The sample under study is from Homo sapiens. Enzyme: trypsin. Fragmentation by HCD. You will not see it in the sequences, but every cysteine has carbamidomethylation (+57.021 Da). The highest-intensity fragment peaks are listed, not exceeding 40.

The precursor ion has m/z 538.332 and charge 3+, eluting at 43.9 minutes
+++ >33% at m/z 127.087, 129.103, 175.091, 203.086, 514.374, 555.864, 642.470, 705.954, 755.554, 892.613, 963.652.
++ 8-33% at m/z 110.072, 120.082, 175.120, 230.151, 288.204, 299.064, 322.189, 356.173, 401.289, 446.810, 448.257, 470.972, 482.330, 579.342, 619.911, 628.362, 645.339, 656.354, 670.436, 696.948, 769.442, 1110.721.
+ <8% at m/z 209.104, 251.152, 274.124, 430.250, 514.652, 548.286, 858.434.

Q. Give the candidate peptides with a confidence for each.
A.
#1 AMATKFAHLKLLLR (very high, 99%)

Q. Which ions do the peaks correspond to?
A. y1 = 175.120, y2 = 288.204, y3 = 401.289, y4 = 514.374, y5 = 642.470, y6 = 755.554, y7 = 892.613, y7 2+ = 446.810, y8 = 963.652, y8 2+ = 482.330, y9 = 1110.721, y9 2+ = 555.864, y10 2+ = 619.911, y11 2+ = 670.436, y12 2+ = 705.954, y12 3+ = 470.972, y13 3+ = 514.652, b2 = 203.086, b3 = 274.124, b8 = 858.434, y12-H2O 2+ = 696.948, a2 = 175.091, internal-AH = 209.104, internal-TK = 230.151, internal-HL = 251.152, internal-AHL = 322.189, internal-FAH = 356.173, internal-ATKF = 448.257, Imm-H = 110.072, Imm-F = 120.082